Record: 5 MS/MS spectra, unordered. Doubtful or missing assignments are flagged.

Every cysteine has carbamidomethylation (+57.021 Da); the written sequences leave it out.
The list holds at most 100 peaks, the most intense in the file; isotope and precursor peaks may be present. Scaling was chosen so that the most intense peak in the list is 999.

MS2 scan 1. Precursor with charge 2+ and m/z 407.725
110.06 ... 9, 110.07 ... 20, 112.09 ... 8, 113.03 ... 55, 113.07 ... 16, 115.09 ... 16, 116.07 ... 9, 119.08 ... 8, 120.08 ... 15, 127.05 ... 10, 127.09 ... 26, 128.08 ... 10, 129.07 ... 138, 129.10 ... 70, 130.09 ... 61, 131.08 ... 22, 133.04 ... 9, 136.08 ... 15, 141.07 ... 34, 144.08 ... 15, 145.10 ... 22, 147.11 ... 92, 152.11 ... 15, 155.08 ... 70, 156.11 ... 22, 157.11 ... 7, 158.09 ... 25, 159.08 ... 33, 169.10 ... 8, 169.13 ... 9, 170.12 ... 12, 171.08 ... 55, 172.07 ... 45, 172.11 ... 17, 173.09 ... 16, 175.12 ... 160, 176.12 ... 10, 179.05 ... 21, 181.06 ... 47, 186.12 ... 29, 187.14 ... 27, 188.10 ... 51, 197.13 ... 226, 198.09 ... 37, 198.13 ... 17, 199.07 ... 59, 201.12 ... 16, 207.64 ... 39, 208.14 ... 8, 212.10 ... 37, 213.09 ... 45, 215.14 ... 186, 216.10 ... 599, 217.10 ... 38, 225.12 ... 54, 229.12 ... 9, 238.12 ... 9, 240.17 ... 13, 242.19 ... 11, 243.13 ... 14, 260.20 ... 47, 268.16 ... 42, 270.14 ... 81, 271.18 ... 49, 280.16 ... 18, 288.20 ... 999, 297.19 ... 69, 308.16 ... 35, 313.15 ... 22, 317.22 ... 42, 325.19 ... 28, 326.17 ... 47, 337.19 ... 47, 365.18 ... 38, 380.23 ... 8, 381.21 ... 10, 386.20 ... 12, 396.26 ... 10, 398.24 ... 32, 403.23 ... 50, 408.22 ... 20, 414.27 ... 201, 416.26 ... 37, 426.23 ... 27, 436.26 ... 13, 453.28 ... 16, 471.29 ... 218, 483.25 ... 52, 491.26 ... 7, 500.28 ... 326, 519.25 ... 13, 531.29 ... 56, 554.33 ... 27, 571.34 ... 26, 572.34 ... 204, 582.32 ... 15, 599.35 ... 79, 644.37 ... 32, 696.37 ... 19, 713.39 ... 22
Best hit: TNVPDIR
Reliability: 98%
Close rivals: none
Bonds covered: 6 of 6; Observed mass: 813.435 Da
Fragment ions: 112.09 immonium R-NH3; 157.11 y1-H2O; 158.09 y1-NH3; 169.13 int(VP-CO); 175.12 y1; 176.12 y1 13C; 188.10 a2; 197.13 int(VP); 198.09 b2-H2O; 198.13 int(VP) 13C; 199.07 b2-NH3; 201.12 int(DI-CO); 213.09 int(PD); 216.10 b2; 217.10 b2 13C; 229.12 int(DI); 271.18 y2-NH3; 288.20 y2; 326.17 int(PDI); 386.20 y3-NH3; 403.23 y3; 483.25 y4-NH3; 500.28 y4; 582.32 y5-NH3; 599.35 y5; 696.37 y6-NH3; 713.39 y6

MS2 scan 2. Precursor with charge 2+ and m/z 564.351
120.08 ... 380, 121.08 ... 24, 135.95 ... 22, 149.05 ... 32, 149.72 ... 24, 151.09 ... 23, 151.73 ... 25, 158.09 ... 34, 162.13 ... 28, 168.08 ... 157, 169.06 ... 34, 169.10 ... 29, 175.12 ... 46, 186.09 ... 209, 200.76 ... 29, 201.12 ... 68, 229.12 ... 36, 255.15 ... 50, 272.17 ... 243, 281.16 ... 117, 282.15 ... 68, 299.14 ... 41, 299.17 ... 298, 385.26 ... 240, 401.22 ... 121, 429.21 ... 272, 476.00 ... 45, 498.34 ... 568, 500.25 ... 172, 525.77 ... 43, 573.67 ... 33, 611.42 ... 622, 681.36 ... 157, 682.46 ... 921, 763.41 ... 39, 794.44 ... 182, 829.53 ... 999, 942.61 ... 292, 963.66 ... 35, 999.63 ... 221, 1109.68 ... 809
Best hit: NALIPALFLR
Reliability: 45%
Close rivals: none
Observed mass: 1126.687 Da
Fragment ions: 120.08 immonium F; 121.08 immonium F 13C; 158.09 a2; 168.08 b2-H2O; 169.06 b2-NH3; 175.12 y1; 186.09 b2; 281.16 b3-H2O; 282.15 b3-NH3; 299.17 b3; 829.53 y7; 942.61 y8

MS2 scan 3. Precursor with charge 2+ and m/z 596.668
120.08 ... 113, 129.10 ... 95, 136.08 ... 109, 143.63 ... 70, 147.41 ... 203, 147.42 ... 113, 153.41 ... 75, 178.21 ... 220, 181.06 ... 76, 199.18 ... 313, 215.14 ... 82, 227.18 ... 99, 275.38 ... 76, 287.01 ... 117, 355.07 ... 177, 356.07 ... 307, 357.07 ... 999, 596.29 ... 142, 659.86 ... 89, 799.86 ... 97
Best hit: none found
Observed mass: 1191.321 Da

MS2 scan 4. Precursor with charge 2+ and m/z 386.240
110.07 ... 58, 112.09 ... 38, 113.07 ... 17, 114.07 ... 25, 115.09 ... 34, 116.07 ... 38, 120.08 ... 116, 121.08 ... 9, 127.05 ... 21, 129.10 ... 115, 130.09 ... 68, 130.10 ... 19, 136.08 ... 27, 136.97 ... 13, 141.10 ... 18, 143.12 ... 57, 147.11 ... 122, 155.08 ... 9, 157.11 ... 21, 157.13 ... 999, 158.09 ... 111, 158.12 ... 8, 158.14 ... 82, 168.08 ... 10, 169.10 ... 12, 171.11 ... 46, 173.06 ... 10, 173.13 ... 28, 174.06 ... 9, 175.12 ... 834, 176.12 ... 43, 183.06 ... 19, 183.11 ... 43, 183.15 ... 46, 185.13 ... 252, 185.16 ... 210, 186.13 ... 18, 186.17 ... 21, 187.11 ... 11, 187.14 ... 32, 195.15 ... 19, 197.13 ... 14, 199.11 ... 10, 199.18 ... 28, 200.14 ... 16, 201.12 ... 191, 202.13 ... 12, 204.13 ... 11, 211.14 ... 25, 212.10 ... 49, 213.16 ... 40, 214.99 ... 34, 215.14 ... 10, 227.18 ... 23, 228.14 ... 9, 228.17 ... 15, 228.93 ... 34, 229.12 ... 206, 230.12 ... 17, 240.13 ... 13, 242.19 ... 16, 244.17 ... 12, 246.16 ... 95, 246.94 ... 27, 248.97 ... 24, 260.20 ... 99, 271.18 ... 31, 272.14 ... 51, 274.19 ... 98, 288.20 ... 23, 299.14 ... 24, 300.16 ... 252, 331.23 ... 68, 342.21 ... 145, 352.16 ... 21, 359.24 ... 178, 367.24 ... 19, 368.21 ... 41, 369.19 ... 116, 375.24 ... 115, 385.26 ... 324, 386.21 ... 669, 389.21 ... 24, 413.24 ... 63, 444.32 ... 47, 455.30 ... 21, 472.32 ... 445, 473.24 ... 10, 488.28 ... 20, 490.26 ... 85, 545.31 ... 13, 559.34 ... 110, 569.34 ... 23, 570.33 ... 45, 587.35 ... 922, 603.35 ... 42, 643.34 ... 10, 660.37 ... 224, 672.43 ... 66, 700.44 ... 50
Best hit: ALDLLAR
Reliability: 95%
Close rivals: none
Bonds covered: 6 of 6; Observed mass: 770.465 Da
Fragment ions: 112.09 immonium R-NH3; 157.11 y1-H2O; 157.13 a2; 158.09 y1-NH3; 158.14 a2 13C; 175.12 y1; 176.12 y1 13C; 185.13 b2; 186.13 b2 13C; 199.18 int(LL-CO); 201.12 int(LD-CO); 202.13 int(LD-CO) 13C; 227.18 int(LL); 229.12 int(LD); 230.12 int(LD) 13C; 246.16 y2; 300.16 b3; 342.21 y6-NH3++; 359.24 y3; 413.24 b4; 455.30 y4-NH3; 472.32 y4; 569.34 y5-H2O; 570.33 y5-NH3; 587.35 y5; 700.44 y6

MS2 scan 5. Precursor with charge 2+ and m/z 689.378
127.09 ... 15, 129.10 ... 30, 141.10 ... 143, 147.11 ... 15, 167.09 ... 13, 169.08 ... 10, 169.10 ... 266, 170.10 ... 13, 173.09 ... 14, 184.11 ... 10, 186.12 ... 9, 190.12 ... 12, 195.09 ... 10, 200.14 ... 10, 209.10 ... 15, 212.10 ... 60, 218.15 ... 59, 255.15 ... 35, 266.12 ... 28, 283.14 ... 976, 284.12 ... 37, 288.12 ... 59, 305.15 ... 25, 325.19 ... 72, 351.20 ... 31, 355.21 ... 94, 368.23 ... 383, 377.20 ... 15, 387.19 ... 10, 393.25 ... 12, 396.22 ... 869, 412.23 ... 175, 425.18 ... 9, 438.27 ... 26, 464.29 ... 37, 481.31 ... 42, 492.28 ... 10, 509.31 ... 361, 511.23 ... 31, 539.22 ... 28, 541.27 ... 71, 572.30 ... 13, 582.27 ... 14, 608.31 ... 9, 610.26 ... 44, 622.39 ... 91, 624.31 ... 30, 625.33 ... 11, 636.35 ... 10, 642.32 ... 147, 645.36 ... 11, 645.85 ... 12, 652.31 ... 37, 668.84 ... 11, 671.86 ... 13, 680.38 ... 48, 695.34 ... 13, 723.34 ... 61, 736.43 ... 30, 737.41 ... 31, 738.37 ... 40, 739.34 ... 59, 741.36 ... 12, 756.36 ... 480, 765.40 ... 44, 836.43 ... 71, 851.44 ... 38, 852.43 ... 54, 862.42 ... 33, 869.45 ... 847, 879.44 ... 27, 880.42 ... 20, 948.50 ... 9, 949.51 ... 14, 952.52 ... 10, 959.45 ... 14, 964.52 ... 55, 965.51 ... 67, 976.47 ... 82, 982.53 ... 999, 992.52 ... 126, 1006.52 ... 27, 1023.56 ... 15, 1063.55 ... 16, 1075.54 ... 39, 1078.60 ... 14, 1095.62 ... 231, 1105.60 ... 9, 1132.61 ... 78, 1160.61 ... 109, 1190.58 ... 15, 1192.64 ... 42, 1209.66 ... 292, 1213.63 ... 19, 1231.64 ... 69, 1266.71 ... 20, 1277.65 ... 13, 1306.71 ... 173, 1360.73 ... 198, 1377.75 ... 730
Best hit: unassigned
Observed mass: 1376.741 Da

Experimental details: Species listed for the study: Spodoptera frugiperda and Trichoplusia ni. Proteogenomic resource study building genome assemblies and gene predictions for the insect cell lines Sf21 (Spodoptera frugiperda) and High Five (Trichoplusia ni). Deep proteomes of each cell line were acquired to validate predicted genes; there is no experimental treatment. The enzyme used for digestion was trypsin. Where isotope peaks gave a fragment's charge, it was converted to its singly charged m/z.